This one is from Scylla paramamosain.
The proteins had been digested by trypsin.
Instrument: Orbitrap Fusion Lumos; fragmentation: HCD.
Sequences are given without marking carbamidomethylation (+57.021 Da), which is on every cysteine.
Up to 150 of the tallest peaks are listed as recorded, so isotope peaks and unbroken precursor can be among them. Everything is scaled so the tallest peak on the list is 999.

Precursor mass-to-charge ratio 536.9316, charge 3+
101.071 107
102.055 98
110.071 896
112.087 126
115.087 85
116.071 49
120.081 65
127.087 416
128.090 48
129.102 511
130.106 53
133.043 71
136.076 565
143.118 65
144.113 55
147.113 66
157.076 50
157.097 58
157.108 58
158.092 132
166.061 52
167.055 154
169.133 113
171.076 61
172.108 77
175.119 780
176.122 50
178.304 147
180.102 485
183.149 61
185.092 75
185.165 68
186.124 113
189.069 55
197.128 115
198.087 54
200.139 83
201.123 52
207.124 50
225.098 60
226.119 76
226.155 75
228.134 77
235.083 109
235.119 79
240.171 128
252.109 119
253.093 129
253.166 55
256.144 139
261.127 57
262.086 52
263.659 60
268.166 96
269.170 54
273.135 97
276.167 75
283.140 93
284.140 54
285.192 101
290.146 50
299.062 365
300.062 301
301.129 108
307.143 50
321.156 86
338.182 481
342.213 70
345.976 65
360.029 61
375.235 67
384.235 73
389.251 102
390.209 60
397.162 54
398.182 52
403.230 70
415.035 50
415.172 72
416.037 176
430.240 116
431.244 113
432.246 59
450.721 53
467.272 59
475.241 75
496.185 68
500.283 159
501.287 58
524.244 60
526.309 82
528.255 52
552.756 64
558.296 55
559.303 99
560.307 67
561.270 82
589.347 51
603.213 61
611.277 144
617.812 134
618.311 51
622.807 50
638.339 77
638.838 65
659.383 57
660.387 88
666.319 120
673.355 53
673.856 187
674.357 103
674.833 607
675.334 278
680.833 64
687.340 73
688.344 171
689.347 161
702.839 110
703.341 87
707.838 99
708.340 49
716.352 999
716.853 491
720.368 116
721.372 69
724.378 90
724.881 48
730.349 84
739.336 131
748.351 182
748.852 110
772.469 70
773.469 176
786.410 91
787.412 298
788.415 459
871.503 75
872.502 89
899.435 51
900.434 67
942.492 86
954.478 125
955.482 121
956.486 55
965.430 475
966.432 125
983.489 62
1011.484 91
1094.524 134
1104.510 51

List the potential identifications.
IM[Oxidation]NLRPEQSGEYR
Est. probability: 0.99

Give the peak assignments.
| m/z | ion |
|---|---|
| 101.071 | Imm-Q |
| 102.055 | Imm-E |
| 112.087 | Imm-R-17 |
| 136.076 | Imm-Y |
| 157.108 | y1-18 |
| 158.092 | y1-17 |
| 175.119 | y1 |
| 176.122 | y1 iso1 |
| 197.128 | b2-64 |
| 261.127 | b2 |
| 321.156 | y2-17 |
| 338.182 | y2 |
| 384.235 | internal NLR |
| 524.244 | y4 |
| 552.756 | y9-17^2 |
| 561.270 | y9^2 |
| 611.277 | y5 |
| 617.812 | y10^2 |
| 618.311 | y10^2 iso1 |
| 666.319 | y11-17^2 |
| 674.833 | y11^2 |
| 675.334 | y11^2 iso1 |
| 716.352 | y12-64^2 |
| 716.853 | y12-64^2 iso1 |
| 724.378 | b6-17 |
| 739.336 | y6 |
| 748.351 | y12^2 |
| 748.852 | y12^2 iso1 |
| 965.430 | y8 |
| 966.432 | y8 iso1 |
| 1104.510 | y9-17 |

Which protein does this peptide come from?
Uncharacterized protein (O3P69_009997, A0AAW0SNL7), residues 274 to 286.

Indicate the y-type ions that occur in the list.
y1, y2, y4, y5, y6, y8, y9, y10, y11 and y12.

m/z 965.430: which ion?
m/z: 965.430 | Ion: y8 | Description: the last 8 residues (PEQSGEYR), charge 1+